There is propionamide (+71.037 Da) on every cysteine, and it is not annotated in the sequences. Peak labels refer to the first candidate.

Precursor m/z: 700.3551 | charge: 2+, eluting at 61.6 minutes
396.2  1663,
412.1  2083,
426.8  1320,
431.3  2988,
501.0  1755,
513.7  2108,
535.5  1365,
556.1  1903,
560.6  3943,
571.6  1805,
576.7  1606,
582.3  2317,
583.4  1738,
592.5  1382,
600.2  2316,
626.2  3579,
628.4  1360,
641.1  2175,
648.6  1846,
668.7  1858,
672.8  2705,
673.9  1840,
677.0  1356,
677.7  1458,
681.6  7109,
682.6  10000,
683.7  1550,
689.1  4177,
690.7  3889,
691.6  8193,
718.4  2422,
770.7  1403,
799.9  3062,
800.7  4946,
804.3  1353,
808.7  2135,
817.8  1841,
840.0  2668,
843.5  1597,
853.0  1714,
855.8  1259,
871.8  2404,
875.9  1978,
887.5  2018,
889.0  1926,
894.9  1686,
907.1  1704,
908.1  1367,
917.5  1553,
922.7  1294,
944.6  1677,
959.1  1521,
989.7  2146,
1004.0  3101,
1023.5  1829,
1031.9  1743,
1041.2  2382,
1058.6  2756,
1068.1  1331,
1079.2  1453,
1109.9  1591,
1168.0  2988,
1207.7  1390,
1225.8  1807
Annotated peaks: 800.7 [y7], 887.5 [y8], 944.6 [y9], 1058.6 [y10], 1225.8 [b12], 1207.7 [b12-H2O], 691.6 [parent-H2O²⁺]
Candidates:
- LDINGSPM[+15.9949]NPVAR (confidence 0.99)
Modified residues: oxidation on M8
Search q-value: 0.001
Source protein: V-type ATP synthase beta chain (atpB, A0A4P9C4Y7)
Location: 109-121

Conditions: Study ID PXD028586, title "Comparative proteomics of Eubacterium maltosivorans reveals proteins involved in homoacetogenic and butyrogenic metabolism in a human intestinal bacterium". organism=Eubacterium maltosivorans. Recorded for this sample: material: cells; time: late exponential phase. Protease: trypsin. Instrument used: LTQ Orbitrap. Fragmentation used: CID. Fragments were measured at unit resolution, so match them within 0.5 m/z.